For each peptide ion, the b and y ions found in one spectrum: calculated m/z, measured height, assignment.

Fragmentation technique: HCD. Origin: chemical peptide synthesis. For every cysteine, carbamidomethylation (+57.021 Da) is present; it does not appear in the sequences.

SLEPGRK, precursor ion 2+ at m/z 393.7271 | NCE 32
mz[147.113]=3 y1
mz[201.123]=36 b2
mz[229.148]=8 y4 2+
mz[350.211]=1 y6 2+
mz[360.235]=4 y3
mz[457.288]=100 y4
mz[586.331]=35 y5
mz[699.415]=1 y6

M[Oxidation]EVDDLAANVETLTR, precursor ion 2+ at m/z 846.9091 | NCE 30
mz[175.119]=7 y1
mz[276.167]=12 y2
mz[277.085]=63 b2
mz[376.154]=66 b3
mz[389.251]=8 y3
mz[490.298]=21 y4
mz[491.181]=17 b4
mz[606.208]=23 b5
mz[619.341]=25 y5
mz[718.409]=17 y6
mz[719.292]=8 b6
mz[790.329]=6 b7
mz[832.452]=42 y7
mz[903.489]=86 y8
mz[974.527]=100 y9
mz[1074.477]=3 b10
mz[1087.611]=31 y10
mz[1202.638]=23 y11
mz[1317.664]=60 y12
mz[1416.733]=24 y13
mz[1545.776]=1 y14

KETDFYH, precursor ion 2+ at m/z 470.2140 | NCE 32
mz[156.077]=100 y1
mz[258.145]=5 b2
mz[319.140]=23 y2
mz[359.193]=2 b3
mz[466.208]=12 y3
mz[474.219]=5 b4
mz[581.235]=6 y4
mz[621.288]=4 b5
mz[682.283]=20 y5
mz[784.351]=4 b6
mz[811.326]=17 y6

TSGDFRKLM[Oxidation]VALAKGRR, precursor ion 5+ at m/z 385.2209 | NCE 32
mz[175.119]=67 y1
mz[189.087]=14 b2
mz[194.624]=3 y3 2+
mz[246.108]=1 b3
mz[258.672]=10 y4 2+
mz[290.859]=2 y8 3+
mz[294.190]=22 y5 2+
mz[350.732]=54 y6 2+
mz[361.135]=3 b4
mz[377.566]=2 y10 3+
mz[386.251]=100 y7 2+
mz[388.242]=15 y3
mz[435.785]=67 y8 2+
mz[472.298]=6 y12 3+
mz[509.303]=13 y9 2+
mz[512.285]=3 b14 3+
mz[516.336]=10 y4
mz[521.321]=25 y13 3+
mz[559.663]=10 y14 3+
mz[565.845]=4 y10 2+
mz[578.670]=15 y15 3+
mz[587.374]=9 y5
mz[629.892]=2 y11 2+
mz[700.458]=3 y6
mz[771.495]=2 y7

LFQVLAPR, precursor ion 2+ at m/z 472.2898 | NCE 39
mz[175.119]=23 y1
mz[228.650]=2 y4 2+
mz[261.160]=19 b2
mz[272.172]=42 y2
mz[278.184]=2 y5 2+
mz[343.209]=42 y3
mz[389.218]=12 b3
mz[456.293]=100 y4
mz[488.287]=2 b4
mz[555.361]=89 y5
mz[683.420]=92 y6
mz[830.488]=19 y7